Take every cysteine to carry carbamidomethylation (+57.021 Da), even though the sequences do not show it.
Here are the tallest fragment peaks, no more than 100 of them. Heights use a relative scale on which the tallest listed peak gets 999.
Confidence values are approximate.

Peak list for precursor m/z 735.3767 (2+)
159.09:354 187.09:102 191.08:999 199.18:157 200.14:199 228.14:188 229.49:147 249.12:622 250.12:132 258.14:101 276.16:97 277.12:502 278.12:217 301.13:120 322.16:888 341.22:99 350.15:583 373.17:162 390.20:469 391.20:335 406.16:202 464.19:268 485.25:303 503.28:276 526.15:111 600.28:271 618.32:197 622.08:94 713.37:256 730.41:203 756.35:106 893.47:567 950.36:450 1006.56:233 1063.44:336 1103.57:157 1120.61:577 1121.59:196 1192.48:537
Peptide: YWNIYNLINEK (prob. 99%)
Monoisotopic mass: 1468.7351 Da; Mass error: +2.6 ppm
Annotated peaks: immonium W 159.09 | internal NI-CO 200.14 | internal NI 228.14 | y2-H2O 258.14 | y2 276.16 | internal WN 301.13 | a2 322.16 | internal NLI 341.22 | b2 350.15 | y3-NH3 373.17 | y3 390.20 | internal NIY 391.20 | b3 464.19 | y4 503.28 | y6 730.41 | y7 893.47 | y8 1006.56 | y9-NH3 1103.57 | y9 1120.61

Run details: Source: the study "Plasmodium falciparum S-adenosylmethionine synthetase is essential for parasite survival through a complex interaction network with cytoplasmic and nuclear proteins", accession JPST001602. The sample: organism: Plasmodium falciparum; strain: NF54; extract: streptavidin pull-down of biotinylated proteins; method: nanoLC-MS/MS Orbitrap Exploris 480 DDA positive mode. Peptides were produced with trypsin as the protease. Precursors were fragmented using HCD.